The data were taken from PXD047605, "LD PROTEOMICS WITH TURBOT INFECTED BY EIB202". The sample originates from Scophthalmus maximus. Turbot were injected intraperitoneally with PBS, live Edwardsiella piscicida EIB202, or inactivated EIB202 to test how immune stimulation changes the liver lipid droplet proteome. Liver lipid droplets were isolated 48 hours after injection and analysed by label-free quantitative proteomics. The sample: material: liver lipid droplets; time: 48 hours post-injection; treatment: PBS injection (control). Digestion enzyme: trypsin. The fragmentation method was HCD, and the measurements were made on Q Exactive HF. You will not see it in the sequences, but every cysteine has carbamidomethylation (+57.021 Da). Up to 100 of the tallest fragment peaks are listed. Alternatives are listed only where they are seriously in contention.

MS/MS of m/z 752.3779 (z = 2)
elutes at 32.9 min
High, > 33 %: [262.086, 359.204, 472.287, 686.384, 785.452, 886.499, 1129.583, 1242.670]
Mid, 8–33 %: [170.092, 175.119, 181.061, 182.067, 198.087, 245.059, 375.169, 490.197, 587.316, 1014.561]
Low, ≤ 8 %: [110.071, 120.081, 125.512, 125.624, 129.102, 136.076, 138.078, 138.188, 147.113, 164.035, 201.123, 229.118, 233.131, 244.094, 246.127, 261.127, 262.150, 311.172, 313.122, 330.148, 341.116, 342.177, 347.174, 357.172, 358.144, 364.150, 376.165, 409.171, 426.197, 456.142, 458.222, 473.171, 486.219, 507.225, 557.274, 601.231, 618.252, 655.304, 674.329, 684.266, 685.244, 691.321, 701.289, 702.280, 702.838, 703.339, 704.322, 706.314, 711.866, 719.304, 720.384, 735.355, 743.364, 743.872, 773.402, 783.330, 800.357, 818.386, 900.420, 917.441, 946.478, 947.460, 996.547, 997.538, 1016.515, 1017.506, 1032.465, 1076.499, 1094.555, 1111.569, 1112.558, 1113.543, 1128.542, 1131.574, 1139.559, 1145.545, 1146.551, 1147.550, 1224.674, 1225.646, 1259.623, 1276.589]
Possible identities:
#1 NM(+15.99)IDQTVVDIPSR	99%
Formula: C62H106N18O23S
Calculated monoisotopic mass: 1502.7399 Da
Error: +0.9 ppm
Matched intensity: 77%
Cleavages seen: 11 of 12
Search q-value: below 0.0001
Order taken from the database: N1-M2
Ion assignments: 175.119: y1 +R; 262.150: y2 +S; 359.204: y3 +P; 472.287: y4 +I; 587.316: y5 +D; 686.384: y6 +V; 785.452: y7 +V; 886.499: y8 +T; 1014.561: y9 +Q; 1129.583: y10 +D; 1242.670: y11 +I; 262.086: b2 +NM(+15.99); 375.169: b3 +I; 490.197: b4 +D; 618.252: b5 +Q; 719.304: b6 +T; 917.441: b8 +VV; 1032.465: b9 +D; 1145.545: b10 +I; 342.177: y3-NH3; 996.547: y9-H2O; 997.538: y9-NH3; 1111.569: y10-H2O; 1112.558: y10-NH3; 1225.646: y11-NH3; 198.087: b2-CH4SO; 245.059: b2-NH3; 311.172: b3-CH4SO; 358.144: b3-NH3; 426.197: b4-CH4SO; 473.171: b4-NH3; 601.231: b5-NH3; 655.304: b6-CH4SO; 701.289: b6-H2O; 702.280: b6-NH3; 800.357: b7-H2O; 900.420: b8-NH3; 347.174: a3; 201.123: internal TV; 229.118: internal ID; 233.131: internal M(+15.99)I-CO; 244.094: internal DQ; 261.127: internal M(+15.99)I; 458.222: internal IDQT